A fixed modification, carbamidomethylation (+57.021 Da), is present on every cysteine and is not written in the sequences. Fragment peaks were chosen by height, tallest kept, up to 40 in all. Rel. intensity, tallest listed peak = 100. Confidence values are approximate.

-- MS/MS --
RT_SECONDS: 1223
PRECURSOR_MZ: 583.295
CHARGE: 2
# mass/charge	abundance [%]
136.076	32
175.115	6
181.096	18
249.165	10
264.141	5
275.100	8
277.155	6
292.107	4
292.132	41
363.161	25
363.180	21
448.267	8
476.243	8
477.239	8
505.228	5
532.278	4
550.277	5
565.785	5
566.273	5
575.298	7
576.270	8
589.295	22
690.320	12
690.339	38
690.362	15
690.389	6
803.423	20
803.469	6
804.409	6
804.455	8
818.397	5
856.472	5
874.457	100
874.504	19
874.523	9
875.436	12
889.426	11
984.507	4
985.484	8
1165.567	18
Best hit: YQAITGDLER
Estimated confidence: high
Formula: C50H80N14O18
Explained intensity: 55%
Bonds covered: 5 of 9
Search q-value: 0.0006
Order not fixed by the main ion series: Y1-Q2, D7-R10
Identified fragments: y8 at 874.46 | b2 at 292.13 | y6 at 690.34 | Imm-Y at 136.08 | b3 at 363.16 | y5 at 589.30 | y7 at 803.42 | b2-NH3 at 275.10 | y9-NH3 at 985.48 | b4 at 476.24 | y4 at 532.28 | y9-H2O at 984.51

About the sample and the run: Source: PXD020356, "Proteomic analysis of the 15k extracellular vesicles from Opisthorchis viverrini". The biological material was derived from Opisthorchis viverrini. The sample: material: extracellular vesicles pelleting at 15,000 g (microvesicles); extract: EV cargo (luminal) proteins. Protein digestion was performed with trypsin. Recorded on TripleTOF 6600.